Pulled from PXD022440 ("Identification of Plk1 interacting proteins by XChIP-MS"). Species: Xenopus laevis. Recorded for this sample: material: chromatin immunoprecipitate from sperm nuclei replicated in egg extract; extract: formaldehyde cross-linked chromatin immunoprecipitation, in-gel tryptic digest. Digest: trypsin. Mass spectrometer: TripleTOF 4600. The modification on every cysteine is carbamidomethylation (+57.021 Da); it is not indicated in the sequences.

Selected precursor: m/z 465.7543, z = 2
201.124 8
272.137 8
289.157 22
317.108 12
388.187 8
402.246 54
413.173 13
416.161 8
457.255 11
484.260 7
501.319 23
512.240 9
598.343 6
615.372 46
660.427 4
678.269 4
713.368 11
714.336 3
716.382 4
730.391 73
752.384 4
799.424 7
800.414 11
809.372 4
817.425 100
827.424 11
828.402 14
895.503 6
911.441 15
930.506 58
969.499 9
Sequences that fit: {"LSDNVINR": 0.99}
Modified residues: none
Elemental formula: C38H67N13O14
Precursor mass error: +1.1 ppm
Explained intensity: 76%
Precursor neutral mass: 929.494 Da
Order taken from the database: N7-R8
Assignments:
201.124,b2
272.137,y2-NH3
289.157,y2
402.246,y3
413.173,b4-NH3
501.319,y4
512.240,b5-NH3
598.343,y5-NH3
615.372,y5
713.368,y6-NH3
730.391,y6
799.424,y7-H2O
817.425,y7
930.506,p